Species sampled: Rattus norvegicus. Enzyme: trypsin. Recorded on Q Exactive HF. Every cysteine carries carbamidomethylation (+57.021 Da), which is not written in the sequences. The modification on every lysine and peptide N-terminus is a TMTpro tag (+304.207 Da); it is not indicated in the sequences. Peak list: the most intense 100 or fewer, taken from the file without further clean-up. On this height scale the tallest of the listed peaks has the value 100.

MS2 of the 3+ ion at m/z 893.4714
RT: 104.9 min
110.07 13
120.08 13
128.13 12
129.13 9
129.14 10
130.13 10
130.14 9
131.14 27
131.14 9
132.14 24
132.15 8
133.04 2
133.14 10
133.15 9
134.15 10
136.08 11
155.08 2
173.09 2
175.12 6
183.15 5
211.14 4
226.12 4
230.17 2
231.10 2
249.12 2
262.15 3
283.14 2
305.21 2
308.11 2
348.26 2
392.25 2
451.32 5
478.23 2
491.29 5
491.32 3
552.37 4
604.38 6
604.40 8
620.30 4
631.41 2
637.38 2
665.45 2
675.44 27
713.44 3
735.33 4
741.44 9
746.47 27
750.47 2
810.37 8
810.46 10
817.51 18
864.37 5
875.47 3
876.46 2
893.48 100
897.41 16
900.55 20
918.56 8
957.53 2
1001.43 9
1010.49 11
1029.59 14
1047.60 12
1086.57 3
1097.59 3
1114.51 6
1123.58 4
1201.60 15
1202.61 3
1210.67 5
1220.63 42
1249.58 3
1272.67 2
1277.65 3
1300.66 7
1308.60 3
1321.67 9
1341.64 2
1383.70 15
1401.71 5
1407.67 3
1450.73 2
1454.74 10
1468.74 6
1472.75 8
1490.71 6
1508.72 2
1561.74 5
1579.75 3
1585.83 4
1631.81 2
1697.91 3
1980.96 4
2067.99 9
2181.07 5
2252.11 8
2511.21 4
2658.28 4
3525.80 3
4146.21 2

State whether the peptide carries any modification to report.
Nope.

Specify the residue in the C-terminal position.
R = arginine.

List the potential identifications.
SVLAAATEYFTPLLSGQFSESR - 99%

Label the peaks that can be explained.
imm(F) (120.08), tag reporter (128.13), tag reporter (129.13), tag reporter (129.14), tag reporter (130.13), tag reporter (130.14), tag reporter (131.14), tag reporter (131.14), tag reporter (132.14), tag reporter (132.15), tag reporter (133.14), tag reporter (133.15), tag reporter (134.15), imm(Y) (136.08), internal AT-H2O (155.08), internal AT (173.09), y1+ (175.12), internal PL-CO (183.15), internal PL (211.14), internal TE (231.10), internal FT (249.12), y2+ (262.15), tag ion (305.21), b1+ (392.25), y4+ (478.23), b2+ (491.32), b3+ (604.40), b4+ (675.44), b5+ (746.47), y7+ (810.37), b6+ (817.51), y8+ (897.41), b7-H2O+ (900.55), b7+ (918.56), y9+ (1010.49), b8-H2O+ (1029.59), b8+ (1047.60), y10+ (1123.58), b9+ (1210.67), y11+ (1220.63), y12+ (1321.67), y13-H2O+ (1450.73), y13+ (1468.74), y14+ (1631.81)